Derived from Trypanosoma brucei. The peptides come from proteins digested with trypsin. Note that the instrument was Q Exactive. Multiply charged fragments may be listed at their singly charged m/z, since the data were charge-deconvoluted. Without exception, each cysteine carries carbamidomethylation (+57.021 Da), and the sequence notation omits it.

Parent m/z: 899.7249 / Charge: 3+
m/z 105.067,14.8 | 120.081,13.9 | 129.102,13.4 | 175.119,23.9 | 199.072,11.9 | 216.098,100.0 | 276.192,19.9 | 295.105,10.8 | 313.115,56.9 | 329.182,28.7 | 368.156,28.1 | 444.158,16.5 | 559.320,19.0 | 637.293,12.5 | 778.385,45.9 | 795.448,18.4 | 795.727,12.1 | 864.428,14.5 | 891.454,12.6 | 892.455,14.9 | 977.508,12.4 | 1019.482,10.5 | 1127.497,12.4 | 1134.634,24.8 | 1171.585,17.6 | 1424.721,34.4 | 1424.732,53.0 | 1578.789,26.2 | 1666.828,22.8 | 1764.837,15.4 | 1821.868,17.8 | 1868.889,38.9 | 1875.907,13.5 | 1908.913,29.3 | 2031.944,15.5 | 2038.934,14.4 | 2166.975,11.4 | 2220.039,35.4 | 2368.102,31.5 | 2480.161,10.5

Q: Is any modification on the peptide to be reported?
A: Yes, cyclisation to pyroglutamate on the N-terminus.

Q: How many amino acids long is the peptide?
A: 26 residues.

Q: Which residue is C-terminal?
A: R, arginine.

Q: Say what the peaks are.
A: 175.119: y1, 199.072: b2, 295.105: b3-H2O, 313.115: b3, 444.158: b4, 559.320: y5, 795.448: y7, 1019.482: y20^2+, 1127.497: y22^2+, 1134.634: y10, 1578.789: y15, 1764.837: y17, 1821.868: y18, 1908.913: y19, 2166.975: y21

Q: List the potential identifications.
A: [Gln->pyro-Glu]-QSNMSEESGGEGGDTNPLEHVGVVER 99%

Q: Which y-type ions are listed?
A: y1, y5, y7, y10, y15, y17, y18, y19, y20, y21 and y22.

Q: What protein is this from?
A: Sodium stibogluconate resistance protein (Tb07.27E10.660, Q57ZF5), residues 168 to 193.